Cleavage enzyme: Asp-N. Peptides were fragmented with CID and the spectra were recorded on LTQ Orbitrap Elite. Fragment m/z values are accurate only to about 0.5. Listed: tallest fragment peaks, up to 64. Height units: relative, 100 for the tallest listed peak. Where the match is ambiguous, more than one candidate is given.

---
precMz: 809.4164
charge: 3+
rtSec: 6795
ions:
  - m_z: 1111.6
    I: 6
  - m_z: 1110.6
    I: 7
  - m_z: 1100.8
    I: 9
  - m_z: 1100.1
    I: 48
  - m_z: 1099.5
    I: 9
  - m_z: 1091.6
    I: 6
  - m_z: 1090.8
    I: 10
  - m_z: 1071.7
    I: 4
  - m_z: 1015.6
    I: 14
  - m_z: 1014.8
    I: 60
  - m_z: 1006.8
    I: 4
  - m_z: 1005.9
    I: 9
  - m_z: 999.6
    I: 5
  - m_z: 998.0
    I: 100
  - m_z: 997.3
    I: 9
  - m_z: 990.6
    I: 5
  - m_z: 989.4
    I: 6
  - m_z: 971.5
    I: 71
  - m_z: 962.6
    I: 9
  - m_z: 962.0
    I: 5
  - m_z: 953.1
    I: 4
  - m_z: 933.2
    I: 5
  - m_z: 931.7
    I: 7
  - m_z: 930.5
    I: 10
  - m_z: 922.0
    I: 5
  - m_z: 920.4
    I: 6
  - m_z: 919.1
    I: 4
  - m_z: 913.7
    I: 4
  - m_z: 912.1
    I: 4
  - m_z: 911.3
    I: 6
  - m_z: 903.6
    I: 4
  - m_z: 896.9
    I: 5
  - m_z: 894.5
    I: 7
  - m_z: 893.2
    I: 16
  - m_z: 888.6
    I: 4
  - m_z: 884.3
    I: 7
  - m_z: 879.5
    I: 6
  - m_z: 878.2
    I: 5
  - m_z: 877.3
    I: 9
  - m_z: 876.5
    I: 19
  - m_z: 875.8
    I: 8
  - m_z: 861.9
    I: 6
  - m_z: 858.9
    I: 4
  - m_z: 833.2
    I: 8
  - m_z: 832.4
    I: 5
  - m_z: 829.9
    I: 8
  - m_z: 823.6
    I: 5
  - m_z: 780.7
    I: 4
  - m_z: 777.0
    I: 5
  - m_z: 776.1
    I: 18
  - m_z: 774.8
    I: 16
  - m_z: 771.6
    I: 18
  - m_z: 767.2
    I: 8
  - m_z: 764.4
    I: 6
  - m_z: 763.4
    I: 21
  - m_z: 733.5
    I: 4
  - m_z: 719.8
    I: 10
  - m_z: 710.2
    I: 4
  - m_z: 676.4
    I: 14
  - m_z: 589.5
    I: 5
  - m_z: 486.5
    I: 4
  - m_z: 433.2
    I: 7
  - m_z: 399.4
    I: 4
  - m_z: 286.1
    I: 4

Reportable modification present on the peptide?
No, nothing to report.

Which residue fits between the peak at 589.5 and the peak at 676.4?
The residue mass of serine (S) is 87.0, which matches the gap of 86.9.

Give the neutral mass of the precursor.
By the relation M = (m/z − 1.00728) × 3, M is 2425.227 Da.

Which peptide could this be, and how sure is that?
DIGLSPSVWRYYLLSSRPETS, 99%

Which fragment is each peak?
286.1 is b3 | 399.4 is b4 | 433.2 is y4 | 589.5 is y5 | 676.4 is y6 | 719.8 is b12^2+ | 763.4 is y7 | 764.4 is y7 isotope | 767.2 is b13-18^2+ | 774.8 is b20^3+ | 776.1 is b13^2+ | 829.9 is y13^2+ | 876.5 is y8 | 877.3 is y8 isotope | 971.5 is y16^2+ | 1014.8 is y17^2+ | 1090.8 is y19-18^2+ | 1099.5 is y19^2+ | 1110.6 is b19^2+

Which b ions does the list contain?
b3, b4, b12, b13, b19 and b20.

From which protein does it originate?
Probable methionine--tRNA ligase, cytoplasmic (rar1, Q9UUF2), residues 567 to 587.

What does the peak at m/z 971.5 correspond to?
The identity of the m/z 971.5 peak is y16^2+: the last 16 residues (PSVWRYYLLSSRPETS), charge 2+.